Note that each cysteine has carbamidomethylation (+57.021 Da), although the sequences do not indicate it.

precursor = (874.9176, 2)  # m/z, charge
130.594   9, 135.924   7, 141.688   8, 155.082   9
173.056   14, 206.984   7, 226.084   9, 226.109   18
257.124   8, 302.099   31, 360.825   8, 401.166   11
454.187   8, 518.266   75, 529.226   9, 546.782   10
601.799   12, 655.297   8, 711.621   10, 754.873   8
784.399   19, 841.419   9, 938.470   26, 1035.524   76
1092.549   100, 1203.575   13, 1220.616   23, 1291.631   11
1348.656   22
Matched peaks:
mz,ion
784.399,y8
841.419,y9
938.470,y10
1035.524,y11
518.266,y11^2+
1092.549,y12
546.782,y12^2+
1220.616,y13
1291.631,y14
1348.656,y15
173.056,b2
302.099,b3
401.166,b4
529.226,b6
1203.575,y13-17
601.799,y13-18^2+
155.082,internal-GP
257.124,internal-GAQ
Best candidate: DGEVGAQGPPGPTGPAGER
Certainty: 0.99
PTMs: none
Molecular formula: C72H113N23O28
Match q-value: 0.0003
Organism: Pogona vitticeps
Order not shown by the fragments: D1-G2, P12-R19

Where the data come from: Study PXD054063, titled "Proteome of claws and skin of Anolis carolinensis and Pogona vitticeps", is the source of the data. Organisms in this study: Anolis carolinensis and Pogona vitticeps. Sample conditions: material: back skin. Enzyme used for proteolysis: trypsin. Acquired on Orbitrap Exploris 480 with HCD.